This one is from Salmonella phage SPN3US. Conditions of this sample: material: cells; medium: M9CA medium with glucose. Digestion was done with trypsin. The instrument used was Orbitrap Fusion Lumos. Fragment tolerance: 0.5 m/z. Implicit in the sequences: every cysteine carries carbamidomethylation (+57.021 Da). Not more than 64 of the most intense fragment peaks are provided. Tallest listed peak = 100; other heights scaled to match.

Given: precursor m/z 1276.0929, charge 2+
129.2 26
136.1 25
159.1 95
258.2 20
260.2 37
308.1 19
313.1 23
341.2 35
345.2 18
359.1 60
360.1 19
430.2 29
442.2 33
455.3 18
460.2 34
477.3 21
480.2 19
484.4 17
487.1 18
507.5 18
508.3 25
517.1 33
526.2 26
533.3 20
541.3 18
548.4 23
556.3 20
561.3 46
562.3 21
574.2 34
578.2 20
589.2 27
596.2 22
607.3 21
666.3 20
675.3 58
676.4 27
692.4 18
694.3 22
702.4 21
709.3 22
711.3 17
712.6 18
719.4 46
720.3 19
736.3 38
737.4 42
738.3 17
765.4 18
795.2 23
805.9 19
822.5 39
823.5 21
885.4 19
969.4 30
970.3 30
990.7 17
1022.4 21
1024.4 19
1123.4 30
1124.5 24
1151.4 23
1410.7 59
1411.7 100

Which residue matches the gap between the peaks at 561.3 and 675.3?
The residue matching the gap of 114.0 is asparagine (N), residue mass 114.0.

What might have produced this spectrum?
#1 GDWASGYFGTVPNTEFFNTAELK (0.99)

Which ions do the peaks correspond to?
159.1  immonium W
359.1  b3
1410.7  y12
675.3  y6
561.3  y5
737.4  b7
822.5  y7
260.2  y2
341.2  b3-H2O
460.2  y4
574.2  b6
517.1  b5
969.4  y8
1123.4  b11-H2O
430.2  b4
676.4  y6 isotope
129.2  y1-H2O
136.1  immonium Y
1124.5  b11-H2O isotope
709.3  a7
823.5  y7 isotope
562.3  y5 isotope
556.3  b6-H2O
360.1  b3 isotope
805.9  y14²⁺
1024.4  b10-H2O
738.3  b7 isotope

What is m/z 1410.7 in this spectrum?
Peak at m/z 1410.7, assigned y12: the last 12 residues (PNTEFFNTAELK), charge 1+.

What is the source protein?
Putative virion structural protein 14 (SPN3US_0147, G5DEP0), residues 98 to 120.